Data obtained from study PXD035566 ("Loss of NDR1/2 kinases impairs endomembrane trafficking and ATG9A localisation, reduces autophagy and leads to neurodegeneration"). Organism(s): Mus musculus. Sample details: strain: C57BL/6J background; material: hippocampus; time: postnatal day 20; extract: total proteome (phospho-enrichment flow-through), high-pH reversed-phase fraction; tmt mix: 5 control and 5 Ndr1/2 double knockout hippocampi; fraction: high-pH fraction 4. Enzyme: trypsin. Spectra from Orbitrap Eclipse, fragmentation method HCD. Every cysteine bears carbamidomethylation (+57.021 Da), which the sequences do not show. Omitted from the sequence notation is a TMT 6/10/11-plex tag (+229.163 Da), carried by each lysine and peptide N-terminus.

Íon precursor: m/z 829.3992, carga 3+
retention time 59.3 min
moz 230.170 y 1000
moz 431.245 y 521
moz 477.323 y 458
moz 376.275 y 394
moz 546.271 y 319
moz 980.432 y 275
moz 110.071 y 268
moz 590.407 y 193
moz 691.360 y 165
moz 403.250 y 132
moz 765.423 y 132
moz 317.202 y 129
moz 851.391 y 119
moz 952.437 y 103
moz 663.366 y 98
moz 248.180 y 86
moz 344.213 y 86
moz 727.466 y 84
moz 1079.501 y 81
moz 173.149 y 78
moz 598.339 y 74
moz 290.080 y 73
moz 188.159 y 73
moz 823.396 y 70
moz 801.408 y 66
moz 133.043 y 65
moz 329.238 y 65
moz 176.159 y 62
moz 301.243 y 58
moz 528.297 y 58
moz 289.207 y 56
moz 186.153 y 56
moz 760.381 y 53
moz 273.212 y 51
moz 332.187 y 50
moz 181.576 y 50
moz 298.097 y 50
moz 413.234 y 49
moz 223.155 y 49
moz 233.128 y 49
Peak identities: {"cleaved tag": 230.17, "b2": 431.25, "y2": 477.32, "y1": 376.28, "b6": 980.43, "imm. H": 110.07, "y3": 590.41, "b4": 691.36, "a2": 403.25, "b1": 317.20, "b5": 851.39, "a6": 952.44, "a4": 663.37, "y4": 727.47, "b7": 1079.50, "CE internal": 290.08, "parent-H2O³⁺": 823.40, "imm. C(cam)": 133.04, "b3": 528.30, "a1": 289.21, "CH internal": 298.10, "b2-H2O": 413.23}
Putative peptide: SNPYCEVTM[Oxidation]GSQCHITK
Assignment confidence: firm, 99%
Other candidates: nothing close
PTMs: oxidation on M9
Formula: C98[13C]8H170N26[15N]2O34S3
Theoretical neutral mass: 2485.1805 Da
Share of listed intensity explained: 75%
Backbone bonds with an ion: 11 of 16
Source protein: Intersectin-1 (Itsn1, Q9Z0R4)
Protein's organism: Mus musculus
Residues whose order the peaks leave open: T8-C13